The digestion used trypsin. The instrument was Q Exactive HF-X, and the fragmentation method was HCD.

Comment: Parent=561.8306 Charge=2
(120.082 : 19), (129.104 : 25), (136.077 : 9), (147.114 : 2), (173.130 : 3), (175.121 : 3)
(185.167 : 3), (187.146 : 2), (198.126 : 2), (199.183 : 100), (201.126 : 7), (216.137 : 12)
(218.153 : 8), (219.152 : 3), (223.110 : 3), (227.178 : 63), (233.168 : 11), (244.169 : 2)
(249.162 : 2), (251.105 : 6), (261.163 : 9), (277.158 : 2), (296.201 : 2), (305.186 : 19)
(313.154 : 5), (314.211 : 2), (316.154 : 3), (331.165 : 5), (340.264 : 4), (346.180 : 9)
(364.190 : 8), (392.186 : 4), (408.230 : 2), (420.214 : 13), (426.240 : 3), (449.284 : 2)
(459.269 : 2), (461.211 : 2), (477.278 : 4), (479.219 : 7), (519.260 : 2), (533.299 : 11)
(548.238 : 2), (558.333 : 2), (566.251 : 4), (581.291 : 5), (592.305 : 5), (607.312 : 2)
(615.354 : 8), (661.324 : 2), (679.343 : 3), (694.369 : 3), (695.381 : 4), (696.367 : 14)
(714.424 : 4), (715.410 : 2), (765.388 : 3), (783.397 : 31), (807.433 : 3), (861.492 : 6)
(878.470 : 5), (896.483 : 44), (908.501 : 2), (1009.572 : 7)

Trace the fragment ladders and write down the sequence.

The precursor ion (m/z 561.8306, charge 2+) has a neutral mass of 1121.647 Da.

For the y series, read from the C-terminus and start from water plus a proton (19.018):
y2 218.153: +199.135 = a gap that could be A + K
y3 305.186: +87.033 = S
y4 420.214: +115.028 = D
y5 533.299: +113.085 = L/I
y6 696.367: +163.068 = Y
y7 783.397: +87.030 = S
y8 896.483: +113.086 = L/I
y9 1009.572: +113.089 = L/I
What remains between the final y ion and the whole peptide (MH+)? 113.08 = L/I

b fragments, read from the N-terminus, starting with one proton (1.007):
b2 227.178: +226.171 = maybe L/I + L/I
b3 340.264: +113.086 = L/I

These singly charged ions give only part of the sequence: LLLSYLDS<gap 199.135>. Mass does not tell L from I, so L stands for either.

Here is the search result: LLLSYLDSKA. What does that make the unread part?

KA weighs 199.132, for the gap of 199.135.
Peptide mass: 1121.633 Da (calculated).

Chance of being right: 99%
Fragment annotation:
ion	m/z
y2	218.153
y3	305.186
y4	420.214
y5	533.299
y6	696.367
y7	783.397
y8	896.483
y9	1009.572
b2	227.178
b3	340.264
y2-NH3	201.126
y6-NH3	679.343
y7-H2O	765.388
y8-H2O	878.470
a2	199.183
int(SK-H2O)	198.126
int(SK)	216.137
int(SY-CO)	223.110
int(YL-CO)	249.162
int(SY)	251.105
int(YL)	277.158
int(LLS-H2O)	296.201
int(DSK-H2O)	313.154
int(LLS)	314.211
int(LDS)	316.154
int(DSK)	331.165
int(LSY-H2O)	346.180
int(LSY)	364.190
int(YLD)	392.186
int(LLSY)	477.278
int(SYLD)	479.219
Y immonium	136.077